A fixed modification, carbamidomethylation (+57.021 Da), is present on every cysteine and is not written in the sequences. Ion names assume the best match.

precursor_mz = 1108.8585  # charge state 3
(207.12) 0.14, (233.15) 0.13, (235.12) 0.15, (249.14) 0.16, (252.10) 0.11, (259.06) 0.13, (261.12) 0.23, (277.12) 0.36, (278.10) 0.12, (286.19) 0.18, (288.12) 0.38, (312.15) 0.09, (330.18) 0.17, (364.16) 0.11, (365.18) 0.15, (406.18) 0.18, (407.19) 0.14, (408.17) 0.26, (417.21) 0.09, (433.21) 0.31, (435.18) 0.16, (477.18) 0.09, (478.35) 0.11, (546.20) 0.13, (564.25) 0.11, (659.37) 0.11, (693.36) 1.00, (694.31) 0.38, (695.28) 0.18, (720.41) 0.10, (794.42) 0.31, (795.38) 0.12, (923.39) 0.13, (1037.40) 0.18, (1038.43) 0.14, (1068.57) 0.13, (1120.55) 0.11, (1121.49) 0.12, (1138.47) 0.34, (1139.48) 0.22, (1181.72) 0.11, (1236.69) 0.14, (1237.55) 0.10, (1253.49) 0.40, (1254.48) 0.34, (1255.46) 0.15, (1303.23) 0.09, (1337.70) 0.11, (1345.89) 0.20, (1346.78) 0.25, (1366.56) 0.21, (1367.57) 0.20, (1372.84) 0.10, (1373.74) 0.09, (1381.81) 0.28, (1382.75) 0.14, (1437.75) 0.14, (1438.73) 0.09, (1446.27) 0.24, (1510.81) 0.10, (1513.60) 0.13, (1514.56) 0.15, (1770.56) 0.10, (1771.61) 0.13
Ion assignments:
- 286.19: y2
- 433.21: y3
- 693.36: y5
- 794.42: y6
- 923.39: y7
- 1037.40: y8
- 1138.47: y9
- 1253.49: y10
- 1366.56: y11
- 1513.60: y12
- 1345.89: y22++
- 435.18: b4
- 564.25: b5
- 1120.55: y9-H2O
- 1121.49: y9-NH3
- 288.12: b3-H2O
- 417.21: b4-H2O
- 546.20: b5-H2O
- 1437.75: b25-H2O++
- 694.31: y5 isotope
- 795.38: y6 isotope
- 1038.43: y8 isotope
- 1139.48: y9 isotope
- 1254.48: y10 isotope
- 1367.57: y11 isotope
Peptide candidates:
1. ASFEEASNQLINHIEQFLDTNETPYFMK(+8.01), 0.99
Molecular formula: C142[13C]6H218N34[15N]2O49S
Calculated mass: 3323.5536 Da
Precursor mass error: +0.0 ppm
Organism: Homo sapiens
Measured neutral mass: 3323.554 Da

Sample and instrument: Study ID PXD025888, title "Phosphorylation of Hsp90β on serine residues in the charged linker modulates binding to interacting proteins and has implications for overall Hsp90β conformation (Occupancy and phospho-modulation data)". Organism of origin: Homo sapiens. MS used: Orbitrap Fusion. Low-resolution MS/MS; allow 0.5 m/z on fragment masses.